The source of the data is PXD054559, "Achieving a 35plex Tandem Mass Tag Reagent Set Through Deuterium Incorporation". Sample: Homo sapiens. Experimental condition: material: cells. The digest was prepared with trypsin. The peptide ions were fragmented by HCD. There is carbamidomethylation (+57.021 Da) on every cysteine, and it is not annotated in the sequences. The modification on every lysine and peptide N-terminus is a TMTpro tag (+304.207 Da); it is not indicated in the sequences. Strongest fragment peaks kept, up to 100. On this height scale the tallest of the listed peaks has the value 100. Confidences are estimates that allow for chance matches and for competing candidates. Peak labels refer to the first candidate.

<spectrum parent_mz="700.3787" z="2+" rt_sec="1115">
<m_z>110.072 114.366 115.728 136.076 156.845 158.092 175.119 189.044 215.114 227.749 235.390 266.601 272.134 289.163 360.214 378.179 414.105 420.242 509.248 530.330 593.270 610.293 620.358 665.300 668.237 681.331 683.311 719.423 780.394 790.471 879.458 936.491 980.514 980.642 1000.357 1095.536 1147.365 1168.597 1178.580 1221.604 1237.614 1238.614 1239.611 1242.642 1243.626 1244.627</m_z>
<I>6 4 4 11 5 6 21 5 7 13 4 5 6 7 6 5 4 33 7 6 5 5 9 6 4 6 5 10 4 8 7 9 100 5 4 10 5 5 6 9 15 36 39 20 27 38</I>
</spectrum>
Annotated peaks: y(1)+ +R = 175.119, y(5)+ = 509.248, y(6)+ +T = 610.293, y(7)+ +A = 681.331, y(8)+ +V = 780.394, y(9)+ +V = 879.458, y(10)+ +T = 980.514, b(1)+ +N[Deamidated] = 420.242, b(3)+ +TV = 620.358, b(4)+ +V = 719.423, b(5)+ +A = 790.471, b(9)+ = 1168.597, y(1)-NH3+ = 158.092, y(2)-NH3+ = 215.114, y(3)-NH3+ = 378.179, y(6)-NH3+ = 593.270, imm Y = 136.076
Top hit: N[Deamidated]TVVATGGYGR
Reliability: 0.99
Modifications: deamidation on N1
Molecular formula: C54[13C]7H99N15[15N]2O20
Calculated monoisotopic mass: 1398.7428 Da
Mass error: +0.0 ppm
Share of listed intensity explained: 44%
Bond coverage: 8 of 10
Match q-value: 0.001
Protein match: Succinate dehydrogenase [ubiquinone] flavoprotein subunit, mitochondrial (SDHA, P31040)
Residues the ladder does not order: G7-Y9